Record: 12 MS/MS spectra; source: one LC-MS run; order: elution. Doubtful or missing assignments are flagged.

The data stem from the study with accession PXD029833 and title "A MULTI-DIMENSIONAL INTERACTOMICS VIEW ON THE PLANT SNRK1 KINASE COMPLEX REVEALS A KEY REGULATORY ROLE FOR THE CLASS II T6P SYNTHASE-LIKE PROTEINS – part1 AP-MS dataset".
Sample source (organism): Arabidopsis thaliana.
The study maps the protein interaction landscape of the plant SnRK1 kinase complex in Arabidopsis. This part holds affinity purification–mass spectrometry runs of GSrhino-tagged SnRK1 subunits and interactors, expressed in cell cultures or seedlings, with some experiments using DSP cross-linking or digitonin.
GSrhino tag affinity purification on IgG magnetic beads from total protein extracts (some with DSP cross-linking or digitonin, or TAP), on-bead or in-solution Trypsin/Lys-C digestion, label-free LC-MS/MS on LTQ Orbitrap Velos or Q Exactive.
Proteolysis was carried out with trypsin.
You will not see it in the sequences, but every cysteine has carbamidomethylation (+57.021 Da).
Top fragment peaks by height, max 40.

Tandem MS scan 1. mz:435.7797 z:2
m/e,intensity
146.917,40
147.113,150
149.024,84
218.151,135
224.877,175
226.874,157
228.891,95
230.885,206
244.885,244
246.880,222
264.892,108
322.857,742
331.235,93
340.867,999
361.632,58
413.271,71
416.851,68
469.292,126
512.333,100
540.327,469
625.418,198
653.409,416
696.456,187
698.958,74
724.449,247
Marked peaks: 147.11 (y1 +K) | 218.15 (y2 +A) | 331.24 (y3 +L) | 469.29 (b4) | 540.33 (b5 +A) | 653.41 (b6 +L) | 724.45 (b7 +A) | 512.33 (a5) | 625.42 (a6) | 696.46 (a7)
Match: RAQLALAK
Assignment confidence: 75%
Lower-ranked matches: nothing close

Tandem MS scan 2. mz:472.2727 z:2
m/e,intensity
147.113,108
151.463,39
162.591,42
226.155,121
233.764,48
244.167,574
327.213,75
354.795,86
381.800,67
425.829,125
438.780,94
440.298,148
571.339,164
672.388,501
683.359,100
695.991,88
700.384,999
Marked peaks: 147.11 (y1 +K) | 244.17 (y2 +P) | 327.21 (b3 +RAV) | 440.30 (b4 +I) | 571.34 (b5 +M) | 700.38 (b6 +E) | 226.16 (y2-H2O) | 683.36 (b6-NH3) | 672.39 (a6)
Match: RAVIMEPK
Assignment confidence: 99%
Lower-ranked matches: nothing close
PTMs: none | Error: -1.3 ppm

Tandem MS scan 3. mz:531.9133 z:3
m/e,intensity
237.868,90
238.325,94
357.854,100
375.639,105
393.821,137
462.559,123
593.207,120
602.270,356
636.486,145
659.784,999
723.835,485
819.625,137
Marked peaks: 602.27 (y9++) | 659.78 (y10++ +D) | 723.84 (y11++ +K)
Match: FKDDRTDCMHIR
Assignment confidence: 90%
Lower-ranked matches: nothing close
PTMs: only the fixed ones | Error: -0.4 ppm

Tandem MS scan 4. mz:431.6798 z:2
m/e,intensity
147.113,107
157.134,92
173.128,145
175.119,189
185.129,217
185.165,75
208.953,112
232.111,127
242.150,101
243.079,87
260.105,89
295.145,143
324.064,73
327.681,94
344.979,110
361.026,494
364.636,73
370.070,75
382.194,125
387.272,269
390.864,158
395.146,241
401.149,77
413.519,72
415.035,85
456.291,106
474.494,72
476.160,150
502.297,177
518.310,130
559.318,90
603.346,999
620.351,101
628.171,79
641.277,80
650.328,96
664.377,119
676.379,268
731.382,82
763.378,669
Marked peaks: no assignments
Match: unknown

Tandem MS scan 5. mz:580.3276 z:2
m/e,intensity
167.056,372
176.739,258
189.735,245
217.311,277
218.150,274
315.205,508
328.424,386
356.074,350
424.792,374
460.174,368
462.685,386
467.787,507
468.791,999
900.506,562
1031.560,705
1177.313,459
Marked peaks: 218.15 (y2 +AK) | 315.21 (y3 +P) | 900.51 (y10) | 1031.56 (y11 +M)
Match: KMGSGGLITPAK
Assignment confidence: 75%
Lower-ranked matches: nothing close

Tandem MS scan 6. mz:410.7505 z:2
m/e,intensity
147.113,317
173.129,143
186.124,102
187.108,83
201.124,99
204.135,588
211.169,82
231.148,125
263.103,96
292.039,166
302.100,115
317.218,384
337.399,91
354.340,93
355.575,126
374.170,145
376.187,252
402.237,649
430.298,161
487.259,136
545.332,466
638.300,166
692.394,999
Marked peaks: 147.11 (y1 +K) | 204.14 (y2 +G) | 317.22 (y3 +L) | 430.30 (y4 +I) | 545.33 (y5 +D) | 692.39 (y6 +F) | 186.12 (y2-H2O) | 187.11 (y2-NH3) | 374.17 (b3-NH3) | 487.26 (b4-NH3) | 402.24 (precursor-NH3++) | 263.10 (FD internal) | 376.19 (FDI internal)
Match: KFDILGK
Assignment confidence: 99%
Lower-ranked matches: nothing close
PTMs: none | Error: +1.2 ppm

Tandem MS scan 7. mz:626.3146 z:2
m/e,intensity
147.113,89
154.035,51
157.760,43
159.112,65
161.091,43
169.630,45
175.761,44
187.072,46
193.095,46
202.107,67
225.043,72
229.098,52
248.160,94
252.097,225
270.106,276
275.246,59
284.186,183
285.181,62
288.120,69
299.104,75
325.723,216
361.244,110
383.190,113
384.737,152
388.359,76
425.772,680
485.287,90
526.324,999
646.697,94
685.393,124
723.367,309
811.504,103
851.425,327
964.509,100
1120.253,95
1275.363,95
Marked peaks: 147.11 (y1 +K) | 248.16 (y2 +T) | 361.24 (y3 +L) | 723.37 (y7) | 851.43 (y8 +Q) | 964.51 (y9 +L) | 288.12 (b3 +[+42.0106]-ASS) | 270.11 (b3-H2O) | 383.19 (b4-H2O)
Match: [+42.0106]-ASSLQSSGMLTK
Assignment confidence: 90%
Lower-ranked matches: nothing close
PTMs: acetylation on the N-terminus | Error: -2.4 ppm

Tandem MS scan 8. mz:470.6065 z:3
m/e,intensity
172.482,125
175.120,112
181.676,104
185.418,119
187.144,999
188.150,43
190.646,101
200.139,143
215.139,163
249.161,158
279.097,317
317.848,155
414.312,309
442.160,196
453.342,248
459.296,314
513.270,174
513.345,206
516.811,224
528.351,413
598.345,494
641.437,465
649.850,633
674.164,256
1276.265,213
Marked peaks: no assignments
Match: unassigned

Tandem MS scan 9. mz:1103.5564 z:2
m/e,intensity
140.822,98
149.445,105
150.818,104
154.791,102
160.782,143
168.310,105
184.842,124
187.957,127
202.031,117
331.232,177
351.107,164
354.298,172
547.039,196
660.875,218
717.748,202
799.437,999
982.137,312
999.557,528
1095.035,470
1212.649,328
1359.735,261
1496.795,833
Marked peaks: 799.44 (y7) | 999.56 (y9 +SI) | 1359.74 (y12 +FNV) | 1496.80 (y13 +H) | 1095.04 (precursor-NH3++)
Match: FGDQYVHFNVSIPANITQR
Assignment confidence: 90%
Lower-ranked matches: nothing close
PTMs: none | Error: +0.7 ppm

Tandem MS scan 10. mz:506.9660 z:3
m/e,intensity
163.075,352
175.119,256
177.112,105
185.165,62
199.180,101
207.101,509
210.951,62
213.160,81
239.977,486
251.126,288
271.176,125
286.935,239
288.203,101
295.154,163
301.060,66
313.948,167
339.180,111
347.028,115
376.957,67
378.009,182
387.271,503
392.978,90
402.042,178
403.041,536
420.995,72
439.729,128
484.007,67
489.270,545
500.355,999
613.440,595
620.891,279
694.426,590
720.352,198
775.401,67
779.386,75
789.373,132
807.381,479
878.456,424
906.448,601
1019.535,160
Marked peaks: 175.12 (y1 +R) | 288.20 (y2 +L) | 387.27 (y3 +V) | 500.36 (y4 +I) | 613.44 (y5 +I) | 620.89 (y11++) | 694.43 (y12++ +F) | 720.35 (b6) | 807.38 (b7 +S) | 906.45 (b8 +V) | 1019.54 (b9 +I) | 271.18 (y2-NH3) | 789.37 (b7-H2O) | 779.39 (a7) | 878.46 (a8) | 185.17 (VI-CO internal) | 213.16 (VI internal)
Match: MFLRGDSVIIVLR
Assignment confidence: 99%
Lower-ranked matches: nothing close
PTMs: none | Error: +0.6 ppm

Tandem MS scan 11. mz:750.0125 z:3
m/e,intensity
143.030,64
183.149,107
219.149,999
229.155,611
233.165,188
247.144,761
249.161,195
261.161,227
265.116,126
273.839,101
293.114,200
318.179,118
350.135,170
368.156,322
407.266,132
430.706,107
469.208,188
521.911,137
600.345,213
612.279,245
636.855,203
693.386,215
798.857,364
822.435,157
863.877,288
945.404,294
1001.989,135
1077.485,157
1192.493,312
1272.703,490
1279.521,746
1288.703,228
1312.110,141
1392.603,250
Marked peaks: 407.27 (y3 +FIK) | 1077.49 (y8) | 1192.49 (y9 +D) | 1279.52 (y10 +S) | 1392.60 (y11 +L) | 798.86 (y13++ +GF) | 247.14 (b2 +VF) | 219.15 (a2) | 233.17 (FL-CO internal) | 261.16 (FL internal) | 265.12 (YE-CO internal) | 293.11 (YE internal) | 318.18 (GFL internal) | 350.14 (YEG internal)
Match: VFLYEGFLSDEECDHFIK
Assignment confidence: 90%
Lower-ranked matches: nothing close
PTMs: only the fixed ones | Error: -1.7 ppm

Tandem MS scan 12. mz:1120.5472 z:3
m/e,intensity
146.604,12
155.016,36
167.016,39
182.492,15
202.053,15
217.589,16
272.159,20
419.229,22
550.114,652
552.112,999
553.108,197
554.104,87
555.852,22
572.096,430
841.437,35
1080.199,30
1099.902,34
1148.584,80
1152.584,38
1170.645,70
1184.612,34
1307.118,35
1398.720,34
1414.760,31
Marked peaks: no assignments
Match: no reliable match